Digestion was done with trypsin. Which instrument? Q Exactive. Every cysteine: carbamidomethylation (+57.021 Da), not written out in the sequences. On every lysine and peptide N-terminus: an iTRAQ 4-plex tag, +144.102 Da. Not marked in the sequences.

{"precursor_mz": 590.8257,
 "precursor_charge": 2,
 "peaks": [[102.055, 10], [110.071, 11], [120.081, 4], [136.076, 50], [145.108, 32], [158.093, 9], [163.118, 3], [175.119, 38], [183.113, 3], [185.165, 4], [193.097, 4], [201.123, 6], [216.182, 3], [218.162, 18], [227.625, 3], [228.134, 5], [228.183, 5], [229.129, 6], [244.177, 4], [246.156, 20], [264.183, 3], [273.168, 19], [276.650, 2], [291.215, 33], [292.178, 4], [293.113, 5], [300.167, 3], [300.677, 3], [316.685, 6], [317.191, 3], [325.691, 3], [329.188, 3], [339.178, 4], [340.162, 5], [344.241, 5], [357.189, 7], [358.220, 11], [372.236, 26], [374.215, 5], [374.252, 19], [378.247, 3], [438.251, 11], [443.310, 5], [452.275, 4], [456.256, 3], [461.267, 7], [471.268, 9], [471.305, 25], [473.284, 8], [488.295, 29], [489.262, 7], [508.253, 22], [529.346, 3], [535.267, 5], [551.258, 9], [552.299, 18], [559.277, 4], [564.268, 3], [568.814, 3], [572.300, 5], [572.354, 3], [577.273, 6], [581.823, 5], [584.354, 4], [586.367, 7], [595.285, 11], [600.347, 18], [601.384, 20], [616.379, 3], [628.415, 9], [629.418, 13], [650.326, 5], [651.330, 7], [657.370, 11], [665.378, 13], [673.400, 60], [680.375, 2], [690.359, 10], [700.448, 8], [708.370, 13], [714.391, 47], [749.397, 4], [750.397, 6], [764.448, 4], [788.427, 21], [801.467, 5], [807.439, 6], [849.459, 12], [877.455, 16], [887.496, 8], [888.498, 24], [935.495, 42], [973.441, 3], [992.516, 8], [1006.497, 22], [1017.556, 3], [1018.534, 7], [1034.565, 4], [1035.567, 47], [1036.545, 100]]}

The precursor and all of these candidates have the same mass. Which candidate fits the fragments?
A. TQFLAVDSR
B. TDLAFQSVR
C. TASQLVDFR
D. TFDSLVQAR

TFDSLVQAR, candidate D.

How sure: near certain
Peak identities: 175.119: y1, 374.215: y3, 473.284: y4, 586.367: y5, 673.400: y6, 788.427: y7, 246.156: b1, 508.253: b3, 595.285: b4, 708.370: b5, 807.439: b6, 935.495: b7, 158.093: y1-NH3, 229.129: y2-NH3, 357.189: y3-NH3, 456.256: y4-NH3, 577.273: b4-H2O, 690.359: b5-H2O, 218.162: a1, 680.375: a5, 581.823: p-H2O 2+, 120.081: F immonium, 145.108: whole tag